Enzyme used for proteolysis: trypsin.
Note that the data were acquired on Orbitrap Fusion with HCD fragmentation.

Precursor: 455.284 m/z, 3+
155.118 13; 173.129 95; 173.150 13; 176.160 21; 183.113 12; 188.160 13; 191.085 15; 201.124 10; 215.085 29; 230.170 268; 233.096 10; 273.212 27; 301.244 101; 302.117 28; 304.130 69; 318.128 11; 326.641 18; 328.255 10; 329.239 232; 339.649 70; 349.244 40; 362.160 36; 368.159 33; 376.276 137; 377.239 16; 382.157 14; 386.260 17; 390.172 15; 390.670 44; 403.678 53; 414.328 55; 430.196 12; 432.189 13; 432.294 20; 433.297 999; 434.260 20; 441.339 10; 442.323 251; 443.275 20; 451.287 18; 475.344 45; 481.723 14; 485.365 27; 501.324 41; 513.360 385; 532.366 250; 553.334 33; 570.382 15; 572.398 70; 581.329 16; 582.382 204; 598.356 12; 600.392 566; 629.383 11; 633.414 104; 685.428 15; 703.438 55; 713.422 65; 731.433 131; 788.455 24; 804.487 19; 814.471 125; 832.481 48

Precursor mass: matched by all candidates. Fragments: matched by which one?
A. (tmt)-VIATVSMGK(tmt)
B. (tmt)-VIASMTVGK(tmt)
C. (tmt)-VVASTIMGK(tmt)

B - (tmt)-VIASMTVGK(tmt). Matches (b and y ions) = 5 for A, 10 for B and 3 for C.

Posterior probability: 0.99
Fragment annotation: 433.297 (y(2)), 600.392 (b(4)), 513.360 (b(3)), 230.170 (whole tag), 442.323 (b(2)), 532.366 (y(3)), 329.239 (b(1)), 582.382 (b(4)-H2O), 376.276 (y(1)), 731.433 (b(5)), 814.471 (b(6)-H2O), 633.414 (y(4)), 301.244 (a(1)), 173.129 (internal TV-CO), 572.398 (a(4)), 713.422 (b(5)-H2O), 703.438 (a(5)), 414.328 (a(2)), 832.481 (b(6)), 215.085 (internal MT-H2O), 485.365 (a(3)), 804.487 (a(6)), 183.113 (internal TV-H2O), 233.096 (internal MT), 201.124 (internal TV)